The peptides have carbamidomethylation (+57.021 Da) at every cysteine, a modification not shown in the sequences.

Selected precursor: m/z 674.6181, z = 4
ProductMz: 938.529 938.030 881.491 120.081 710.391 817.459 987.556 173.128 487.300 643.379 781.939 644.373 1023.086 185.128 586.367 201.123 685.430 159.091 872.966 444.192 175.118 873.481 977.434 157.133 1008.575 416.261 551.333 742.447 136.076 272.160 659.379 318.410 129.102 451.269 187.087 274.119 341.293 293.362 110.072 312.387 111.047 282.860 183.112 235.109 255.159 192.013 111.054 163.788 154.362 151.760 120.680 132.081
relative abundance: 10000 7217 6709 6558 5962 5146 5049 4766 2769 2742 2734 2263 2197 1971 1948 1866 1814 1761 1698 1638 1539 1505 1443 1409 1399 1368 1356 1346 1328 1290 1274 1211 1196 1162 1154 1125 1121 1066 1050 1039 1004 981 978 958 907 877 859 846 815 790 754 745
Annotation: 110.07 imm(H), 120.08 imm(F), 173.13 a2, 175.12 y1, 183.11 b2-H2O, 201.12 b2, 272.16 internal TAV, 416.26 y4, 487.30 y5, 586.37 y6, 685.43 y7, 710.39 y13 2+, 817.46 y15 2+, 872.97 y16-NH3 2+, 881.49 y16 2+, 938.03 y17 2+, 938.53 y17 2+ isotope, 987.56 y18 2+, 1023.09 y19 2+
Suggested sequence: ISSDFTAVLQTLPRSEHQVVAVAAR, confident
Molecular formula: C118H195N35O37; Calculated mass: 2694.4453 Da; Error: -0.7 ppm; Backbone bonds with an ion: 12 of 24; Source protein: Trans-1,2-dihydrobenzene-1,2-diol dehydrogenase (DHDH, Q9UQ10); Protein positions: 13-37; Taxon: Homo sapiens

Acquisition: The sample comes from Homo sapiens. Precursor fragmentation: HCD.